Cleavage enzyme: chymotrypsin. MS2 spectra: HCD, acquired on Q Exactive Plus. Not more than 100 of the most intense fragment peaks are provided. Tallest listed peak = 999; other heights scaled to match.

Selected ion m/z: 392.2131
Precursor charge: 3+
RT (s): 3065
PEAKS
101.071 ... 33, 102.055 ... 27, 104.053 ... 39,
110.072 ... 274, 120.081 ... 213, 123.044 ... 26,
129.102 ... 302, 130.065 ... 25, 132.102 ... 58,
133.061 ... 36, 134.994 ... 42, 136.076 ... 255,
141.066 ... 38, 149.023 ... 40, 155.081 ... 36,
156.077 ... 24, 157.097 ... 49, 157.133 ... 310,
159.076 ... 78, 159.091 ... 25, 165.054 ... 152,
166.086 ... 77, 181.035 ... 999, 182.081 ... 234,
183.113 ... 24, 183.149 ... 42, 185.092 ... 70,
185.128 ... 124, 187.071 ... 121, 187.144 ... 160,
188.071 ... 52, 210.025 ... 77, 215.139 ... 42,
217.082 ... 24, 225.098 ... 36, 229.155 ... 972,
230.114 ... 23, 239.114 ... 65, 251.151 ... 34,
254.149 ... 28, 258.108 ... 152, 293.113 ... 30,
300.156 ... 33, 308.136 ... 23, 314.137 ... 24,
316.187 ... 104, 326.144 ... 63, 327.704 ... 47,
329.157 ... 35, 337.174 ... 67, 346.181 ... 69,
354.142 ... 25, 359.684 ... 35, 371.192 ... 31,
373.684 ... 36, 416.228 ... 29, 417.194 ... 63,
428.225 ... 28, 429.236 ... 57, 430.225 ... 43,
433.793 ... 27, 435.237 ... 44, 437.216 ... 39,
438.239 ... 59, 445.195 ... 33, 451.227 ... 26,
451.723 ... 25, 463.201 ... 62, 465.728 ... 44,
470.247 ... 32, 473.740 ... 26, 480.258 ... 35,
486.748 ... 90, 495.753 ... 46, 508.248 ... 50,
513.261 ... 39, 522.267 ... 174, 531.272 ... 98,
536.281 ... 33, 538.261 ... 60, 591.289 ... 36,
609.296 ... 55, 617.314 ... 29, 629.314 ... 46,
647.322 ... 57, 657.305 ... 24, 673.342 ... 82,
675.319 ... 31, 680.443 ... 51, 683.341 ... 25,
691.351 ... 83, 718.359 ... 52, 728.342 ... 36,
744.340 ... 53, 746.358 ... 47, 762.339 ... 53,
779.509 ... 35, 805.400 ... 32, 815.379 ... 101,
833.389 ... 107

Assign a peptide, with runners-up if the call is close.
LADALHTHSPL - 0.99

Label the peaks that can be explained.
immonium H at 110.072, y1 at 132.102, a2 at 157.133, b2 at 185.128, y2 at 229.155, internal-ADA at 258.108, b3 at 300.156, internal-THS-H2O at 308.136, y3 at 316.187, internal-THS at 326.144, y6-H2O++ at 337.174, y6++ at 346.181, b4 at 371.192, y8-H2O++ at 429.236, b8++ at 430.225, y4-H2O at 435.237, internal-DALH at 437.216, y8++ at 438.239, internal-HTHS at 463.201, b9++ at 473.740, y9-H2O++ at 486.748, y9++ at 495.753, b10-H2O++ at 513.261, b10++ at 522.267, y10++ at 531.272, y5-H2O at 536.281, y6-H2O at 673.342, y6 at 691.351

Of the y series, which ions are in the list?
y1, y2, y3, y6, y8, y9 and y10.

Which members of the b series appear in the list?
b2, b3, b4, b8, b9 and b10.